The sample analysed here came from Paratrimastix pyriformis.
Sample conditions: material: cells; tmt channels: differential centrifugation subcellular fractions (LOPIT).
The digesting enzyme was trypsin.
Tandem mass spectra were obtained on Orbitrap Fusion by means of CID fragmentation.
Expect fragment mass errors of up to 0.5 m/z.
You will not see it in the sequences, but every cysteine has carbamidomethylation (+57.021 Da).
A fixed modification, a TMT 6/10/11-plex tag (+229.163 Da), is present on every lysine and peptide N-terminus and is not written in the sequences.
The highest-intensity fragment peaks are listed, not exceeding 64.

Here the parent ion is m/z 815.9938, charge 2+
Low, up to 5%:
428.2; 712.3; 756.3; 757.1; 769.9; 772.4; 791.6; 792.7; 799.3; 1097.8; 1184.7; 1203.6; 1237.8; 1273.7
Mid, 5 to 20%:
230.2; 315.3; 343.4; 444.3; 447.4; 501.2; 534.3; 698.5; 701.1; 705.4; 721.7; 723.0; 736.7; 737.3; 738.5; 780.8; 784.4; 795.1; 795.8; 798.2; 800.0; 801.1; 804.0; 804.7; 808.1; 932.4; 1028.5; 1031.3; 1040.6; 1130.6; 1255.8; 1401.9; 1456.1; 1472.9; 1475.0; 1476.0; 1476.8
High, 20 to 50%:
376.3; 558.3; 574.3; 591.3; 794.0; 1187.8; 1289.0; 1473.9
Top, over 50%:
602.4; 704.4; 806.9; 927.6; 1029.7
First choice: LTGTPLDLGSAK
ID confidence: 0.99
Alternative assignments: -
Chemical formula: C67[13C]8H129N15[15N]2O22 | Mass error: +1.4 ppm | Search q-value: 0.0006 | Precursor neutral mass: 1629.973 Da
What each peak is:
- 315.3: a1
- 343.4: b1
- 376.3: y1
- 444.3: b2
- 447.4: y2
- 501.2: b3
- 534.3: y3
- 574.3: a4 or y4-NH3
- 591.3: y4
- 602.4: b4
- 704.4: y5
- 705.4: y5 isotope
- 784.4: a6
- 806.9: precursor-H2O 2+
- 927.6: b7
- 1029.7: y8
- 1040.6: b8
- 1097.8: b9
- 1130.6: y9
- 1184.7: b10
- 1187.8: y10
- 1237.8: b11-H2O
- 1255.8: b11
- 1289.0: y11